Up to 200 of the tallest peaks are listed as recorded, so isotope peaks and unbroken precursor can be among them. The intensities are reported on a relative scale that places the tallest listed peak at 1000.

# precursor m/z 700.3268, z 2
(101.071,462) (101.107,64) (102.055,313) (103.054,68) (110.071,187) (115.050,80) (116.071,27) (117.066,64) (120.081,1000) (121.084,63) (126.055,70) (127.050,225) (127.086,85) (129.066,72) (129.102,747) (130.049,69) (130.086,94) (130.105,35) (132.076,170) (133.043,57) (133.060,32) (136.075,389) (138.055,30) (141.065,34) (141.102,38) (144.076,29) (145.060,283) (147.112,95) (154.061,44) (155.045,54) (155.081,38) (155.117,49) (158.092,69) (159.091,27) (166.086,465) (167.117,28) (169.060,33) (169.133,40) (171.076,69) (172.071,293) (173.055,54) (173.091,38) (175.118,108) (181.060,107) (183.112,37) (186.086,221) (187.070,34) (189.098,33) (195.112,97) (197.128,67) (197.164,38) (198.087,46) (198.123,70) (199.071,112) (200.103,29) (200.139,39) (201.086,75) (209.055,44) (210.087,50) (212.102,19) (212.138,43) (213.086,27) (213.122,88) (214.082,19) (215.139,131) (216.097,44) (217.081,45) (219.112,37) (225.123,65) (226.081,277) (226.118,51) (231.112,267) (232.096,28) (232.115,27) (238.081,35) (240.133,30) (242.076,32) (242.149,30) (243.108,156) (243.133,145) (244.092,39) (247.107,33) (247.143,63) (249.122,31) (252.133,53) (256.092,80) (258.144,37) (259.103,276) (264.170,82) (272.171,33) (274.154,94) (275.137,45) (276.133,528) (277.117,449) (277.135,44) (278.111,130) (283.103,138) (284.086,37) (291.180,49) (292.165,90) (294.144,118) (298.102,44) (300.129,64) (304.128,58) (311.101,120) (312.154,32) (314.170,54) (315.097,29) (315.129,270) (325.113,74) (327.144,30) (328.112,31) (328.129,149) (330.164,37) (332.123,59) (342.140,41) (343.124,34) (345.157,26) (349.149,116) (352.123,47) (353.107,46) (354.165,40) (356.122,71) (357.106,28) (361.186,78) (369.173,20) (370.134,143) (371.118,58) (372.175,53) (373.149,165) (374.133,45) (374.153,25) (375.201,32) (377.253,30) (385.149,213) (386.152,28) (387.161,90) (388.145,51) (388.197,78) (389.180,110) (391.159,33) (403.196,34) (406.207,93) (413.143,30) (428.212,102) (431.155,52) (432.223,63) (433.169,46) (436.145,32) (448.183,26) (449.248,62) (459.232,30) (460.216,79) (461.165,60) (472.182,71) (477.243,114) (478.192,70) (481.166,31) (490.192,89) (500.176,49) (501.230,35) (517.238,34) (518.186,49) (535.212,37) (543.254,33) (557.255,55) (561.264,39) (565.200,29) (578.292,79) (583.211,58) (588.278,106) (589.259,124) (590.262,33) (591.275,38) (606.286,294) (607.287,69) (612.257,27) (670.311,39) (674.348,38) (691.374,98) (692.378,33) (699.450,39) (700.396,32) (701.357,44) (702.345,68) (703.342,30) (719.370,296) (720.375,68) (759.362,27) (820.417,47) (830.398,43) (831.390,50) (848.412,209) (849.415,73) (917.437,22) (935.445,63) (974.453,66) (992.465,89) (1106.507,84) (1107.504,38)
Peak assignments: 101.071 Imm-Q | 101.107 a1 | 102.055 Imm-E | 120.081 Imm-F | 121.084 Imm-F+i | 136.075 Imm-Y | 166.086 y1 | 259.103 SGN internal | 264.170 a2 | 274.154 b2-18 | 275.137 b2-17 | 276.133 y2-18 | 277.117 y2-17 | 277.135 y2-18+i | 292.165 b2 | 294.144 y2 | 300.129 GNQ internal | 312.154 LES-18 internal | 314.170 AEL internal | 315.129 NAE internal | 330.164 LES internal | 349.149 YNA internal | 354.165 ELE-18 internal | 372.175 ELE internal | 387.161 SGNQ internal | 388.145 ESGN internal | 388.197 b3-18 | 389.180 b3-17 | 391.159 y3-17 | 406.207 b3 | 428.212 NAEL internal | 448.183 y4-17 | 449.248 a4 | 459.232 b4-18 | 460.216 b4-17 | 477.243 b4 | 478.192 YNAE internal | 535.212 y5-17 | 578.292 a5 | 588.278 b5-18 | 589.259 b5-17 | 590.262 b5-17+i | 606.286 b5 | 607.287 b5+i | 691.374 a6 | 692.378 a6+i | 702.345 b6-17 | 703.342 b6-17+i | 719.370 b6 | 720.375 b6+i | 820.417 a7 | 830.398 b7-18 | 831.390 b7-17 | 848.412 b7 | 849.415 b7+i | 917.437 b8-18 | 935.445 b8 | 974.453 b9-18 | 992.465 b9 | 1106.507 b10 | 1107.504 b10+i
Matches:
1) KYNAELESGNQF | confident, 99%
PTMs: none
Chemical formula: C61H90N16O22
Theoretical neutral mass: 1398.6416 Da
Precursor mass error: -1.8 ppm
Explained intensity: 45%
Cleavages seen: 10 of 11
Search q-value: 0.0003
Neutral mass: 1398.639 Da
Residues whose order the peaks leave open: K1-Y2

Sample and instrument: Sample from Rattus norvegicus. Conditions of this sample: method: nanoLC-MS/MS, data-dependent acquisition, label-free. For digestion, trypsin was used.